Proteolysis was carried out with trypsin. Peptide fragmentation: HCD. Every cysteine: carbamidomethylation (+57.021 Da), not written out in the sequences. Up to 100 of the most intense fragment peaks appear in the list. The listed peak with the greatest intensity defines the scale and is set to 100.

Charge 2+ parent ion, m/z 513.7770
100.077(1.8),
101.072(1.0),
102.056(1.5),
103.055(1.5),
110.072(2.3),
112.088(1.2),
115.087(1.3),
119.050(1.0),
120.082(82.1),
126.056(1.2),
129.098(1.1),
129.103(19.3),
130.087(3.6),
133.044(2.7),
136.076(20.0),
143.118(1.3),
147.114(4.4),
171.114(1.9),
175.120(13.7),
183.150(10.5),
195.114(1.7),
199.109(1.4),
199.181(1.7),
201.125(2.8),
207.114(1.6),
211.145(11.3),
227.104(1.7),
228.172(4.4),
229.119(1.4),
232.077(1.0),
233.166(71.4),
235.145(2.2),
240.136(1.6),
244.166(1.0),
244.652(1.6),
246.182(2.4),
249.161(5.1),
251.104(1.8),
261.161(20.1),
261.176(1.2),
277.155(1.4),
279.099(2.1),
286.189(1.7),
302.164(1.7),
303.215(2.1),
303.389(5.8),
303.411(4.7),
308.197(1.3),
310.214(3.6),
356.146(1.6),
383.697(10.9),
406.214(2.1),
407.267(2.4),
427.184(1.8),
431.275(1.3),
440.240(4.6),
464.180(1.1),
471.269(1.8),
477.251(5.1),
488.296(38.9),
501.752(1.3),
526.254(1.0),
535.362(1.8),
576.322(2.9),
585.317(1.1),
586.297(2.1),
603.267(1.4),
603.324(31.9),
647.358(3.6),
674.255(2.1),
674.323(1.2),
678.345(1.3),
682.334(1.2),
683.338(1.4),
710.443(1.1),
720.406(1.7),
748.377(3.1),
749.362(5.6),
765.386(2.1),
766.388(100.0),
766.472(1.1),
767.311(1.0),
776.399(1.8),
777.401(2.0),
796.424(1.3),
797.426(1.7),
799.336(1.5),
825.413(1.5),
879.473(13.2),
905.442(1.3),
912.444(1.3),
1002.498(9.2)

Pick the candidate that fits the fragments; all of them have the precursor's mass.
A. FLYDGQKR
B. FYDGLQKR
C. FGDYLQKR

Pick A, FLYDGQKR.

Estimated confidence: 99%
Peak annotations:
101.072 → Q immonium
112.088 → R-NH3 immonium
120.082 → F immonium
136.076 → Y immonium
175.120 → y(1)
233.166 → a(2)
244.652 → y(4)++
249.161 → int. LY-CO
251.104 → int. YD-CO
261.161 → b(2)
277.155 → int. LY
279.099 → int. YD
286.189 → y(2)-NH3
302.164 → y(5)++
303.215 → y(2)
383.697 → y(6)++
406.214 → b(3)-H2O
431.275 → y(3)
440.240 → y(7)++
464.180 → int. YDGQ
471.269 → y(4)-NH3
488.296 → y(4)
585.317 → y(5)-H2O
586.297 → y(5)-NH3
603.324 → y(5)
748.377 → y(6)-H2O
749.362 → y(6)-NH3
766.388 → y(6)
879.473 → y(7)